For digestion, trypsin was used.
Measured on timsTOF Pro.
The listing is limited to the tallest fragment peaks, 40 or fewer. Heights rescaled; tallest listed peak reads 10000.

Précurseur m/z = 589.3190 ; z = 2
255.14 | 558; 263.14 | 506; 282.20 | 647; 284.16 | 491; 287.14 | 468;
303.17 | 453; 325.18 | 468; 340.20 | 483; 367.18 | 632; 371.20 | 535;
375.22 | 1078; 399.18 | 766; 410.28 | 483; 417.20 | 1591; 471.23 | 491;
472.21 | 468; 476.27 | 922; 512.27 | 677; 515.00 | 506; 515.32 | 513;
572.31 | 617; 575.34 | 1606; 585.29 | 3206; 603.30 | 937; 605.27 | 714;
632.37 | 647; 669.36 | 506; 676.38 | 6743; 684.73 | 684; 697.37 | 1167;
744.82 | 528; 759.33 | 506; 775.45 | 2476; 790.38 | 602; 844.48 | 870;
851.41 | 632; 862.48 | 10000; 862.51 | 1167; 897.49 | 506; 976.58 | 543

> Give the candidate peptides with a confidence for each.
DSISVTVTDLK
Estimated confidence: confident, 99%

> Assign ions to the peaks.
* 862.48 = y8
* 676.38 = y6
* 585.29 = b6-18
* 775.45 = y7
* 575.34 = y5
* 417.20 = int. TVTD
* 375.22 = y3
* 603.30 = b6
* 476.27 = y4
* 844.48 = y8-18